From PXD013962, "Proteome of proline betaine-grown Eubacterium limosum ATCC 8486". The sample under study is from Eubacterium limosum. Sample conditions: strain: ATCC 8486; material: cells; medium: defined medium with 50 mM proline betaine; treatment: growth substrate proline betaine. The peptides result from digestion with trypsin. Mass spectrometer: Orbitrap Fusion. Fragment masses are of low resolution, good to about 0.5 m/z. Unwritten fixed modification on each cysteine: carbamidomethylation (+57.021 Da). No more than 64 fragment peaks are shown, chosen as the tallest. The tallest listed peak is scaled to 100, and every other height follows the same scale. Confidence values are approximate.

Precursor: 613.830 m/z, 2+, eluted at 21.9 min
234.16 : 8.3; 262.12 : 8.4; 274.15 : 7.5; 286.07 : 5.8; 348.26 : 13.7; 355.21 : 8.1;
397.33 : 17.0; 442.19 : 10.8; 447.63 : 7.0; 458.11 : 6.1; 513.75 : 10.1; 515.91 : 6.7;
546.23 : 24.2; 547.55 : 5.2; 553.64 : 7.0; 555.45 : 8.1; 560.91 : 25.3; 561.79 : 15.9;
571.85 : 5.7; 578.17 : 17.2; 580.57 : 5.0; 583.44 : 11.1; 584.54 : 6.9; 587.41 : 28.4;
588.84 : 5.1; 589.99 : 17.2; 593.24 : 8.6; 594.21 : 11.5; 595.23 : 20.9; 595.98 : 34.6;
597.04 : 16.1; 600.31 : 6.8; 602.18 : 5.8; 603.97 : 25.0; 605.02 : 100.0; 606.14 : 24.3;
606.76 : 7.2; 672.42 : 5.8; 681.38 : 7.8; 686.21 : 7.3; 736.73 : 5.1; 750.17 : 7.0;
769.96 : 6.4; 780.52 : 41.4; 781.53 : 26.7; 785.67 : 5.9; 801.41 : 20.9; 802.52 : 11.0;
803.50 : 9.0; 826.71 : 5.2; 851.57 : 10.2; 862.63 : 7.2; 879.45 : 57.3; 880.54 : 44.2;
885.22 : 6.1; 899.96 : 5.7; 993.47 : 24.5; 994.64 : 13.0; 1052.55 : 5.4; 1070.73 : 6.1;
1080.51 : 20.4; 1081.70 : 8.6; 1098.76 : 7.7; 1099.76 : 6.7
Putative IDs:
- RIFEAYVNSK | 0.99
Modified residues: none | Molecular formula: C56H87N15O16 | Theoretical neutral mass: 1225.6455 Da | Bond coverage: 5 of 9 | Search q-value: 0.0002 | Observed mass: 1225.645 Da
Assigned peaks:
234.16 : 8.3 "y2"; 262.12 : 8.4 "unknown"; 274.15 : 7.5 "unknown"; 286.07 : 5.8 "unknown"; 348.26 : 13.7 "y3"; 355.21 : 8.1 "unknown";
397.33 : 17.0 "unknown"; 442.19 : 10.8 "unknown"; 447.63 : 7.0 "unknown"; 458.11 : 6.1 "unknown"; 513.75 : 10.1 "unknown"; 515.91 : 6.7 "unknown";
546.23 : 24.2 "b4"; 547.55 : 5.2 "unknown"; 553.64 : 7.0 "unknown"; 555.45 : 8.1 "unknown"; 560.91 : 25.3 "unknown"; 561.79 : 15.9 "unknown";
571.85 : 5.7 "unknown"; 578.17 : 17.2 "unknown"; 580.57 : 5.0 "unknown"; 583.44 : 11.1 "unknown"; 584.54 : 6.9 "unknown"; 587.41 : 28.4 "unknown";
588.84 : 5.1 "unknown"; 589.99 : 17.2 "unknown"; 593.24 : 8.6 "y5-17"; 594.21 : 11.5 "unknown"; 595.23 : 20.9 "unknown"; 595.98 : 34.6 "unknown";
597.04 : 16.1 "unknown"; 600.31 : 6.8 "b5-17"; 602.18 : 5.8 "unknown"; 603.97 : 25.0 "unknown"; 605.02 : 100.0 "p-18(2+)"; 606.14 : 24.3 "unknown";
606.76 : 7.2 "unknown"; 672.42 : 5.8 "unknown"; 681.38 : 7.8 "y6"; 686.21 : 7.3 "unknown"; 736.73 : 5.1 "unknown"; 750.17 : 7.0 "unknown";
769.96 : 6.4 "unknown"; 780.52 : 41.4 "b6"; 781.53 : 26.7 "b6 M+1"; 785.67 : 5.9 "unknown"; 801.41 : 20.9 "unknown"; 802.52 : 11.0 "unknown";
803.50 : 9.0 "unknown"; 826.71 : 5.2 "unknown"; 851.57 : 10.2 "unknown"; 862.63 : 7.2 "unknown"; 879.45 : 57.3 "b7"; 880.54 : 44.2 "unknown";
885.22 : 6.1 "unknown"; 899.96 : 5.7 "unknown"; 993.47 : 24.5 "b8"; 994.64 : 13.0 "b8 M+1"; 1052.55 : 5.4 "unknown"; 1070.73 : 6.1 "unknown";
1080.51 : 20.4 "b9"; 1081.70 : 8.6 "b9 M+1"; 1098.76 : 7.7 "unknown"; 1099.76 : 6.7 "unknown"